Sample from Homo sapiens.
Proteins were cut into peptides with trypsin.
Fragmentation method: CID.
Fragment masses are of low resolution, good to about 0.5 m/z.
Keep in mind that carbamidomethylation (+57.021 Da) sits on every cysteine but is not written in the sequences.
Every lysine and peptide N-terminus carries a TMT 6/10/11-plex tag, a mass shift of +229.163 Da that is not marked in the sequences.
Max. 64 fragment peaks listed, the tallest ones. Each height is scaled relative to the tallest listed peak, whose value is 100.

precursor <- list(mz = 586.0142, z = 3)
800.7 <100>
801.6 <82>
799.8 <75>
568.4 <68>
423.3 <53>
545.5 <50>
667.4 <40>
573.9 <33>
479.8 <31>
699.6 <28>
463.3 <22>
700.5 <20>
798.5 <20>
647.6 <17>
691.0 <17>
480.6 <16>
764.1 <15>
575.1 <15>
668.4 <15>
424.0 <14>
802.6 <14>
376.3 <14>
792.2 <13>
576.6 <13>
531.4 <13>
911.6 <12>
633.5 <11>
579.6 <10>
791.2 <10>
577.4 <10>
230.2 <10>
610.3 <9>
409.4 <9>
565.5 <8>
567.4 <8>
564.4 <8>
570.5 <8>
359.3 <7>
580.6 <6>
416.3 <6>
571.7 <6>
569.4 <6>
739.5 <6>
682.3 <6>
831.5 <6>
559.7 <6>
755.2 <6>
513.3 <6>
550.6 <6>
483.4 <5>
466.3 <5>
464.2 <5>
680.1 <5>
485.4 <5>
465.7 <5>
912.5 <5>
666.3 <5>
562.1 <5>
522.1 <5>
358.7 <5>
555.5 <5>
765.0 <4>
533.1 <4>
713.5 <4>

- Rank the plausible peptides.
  {"EKELMGFSK": "99%"}

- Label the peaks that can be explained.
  [(376.3, "y1"), (423.3, "b3++"), (463.3, "y2"), (464.2, "y2 isotope"), (479.8, "b4++"), (545.5, "b5++"), (573.9, "b6++"), (610.3, "y3"), (647.6, "b7++"), (667.4, "y4"), (668.4, "y4 isotope"), (699.6, "y8++"), (798.5, "y5"), (911.6, "y6"), (912.5, "y6 isotope")]

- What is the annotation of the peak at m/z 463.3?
  For m/z 463.3, the assignment is y2: the last 2 residues (SK), charge 1+.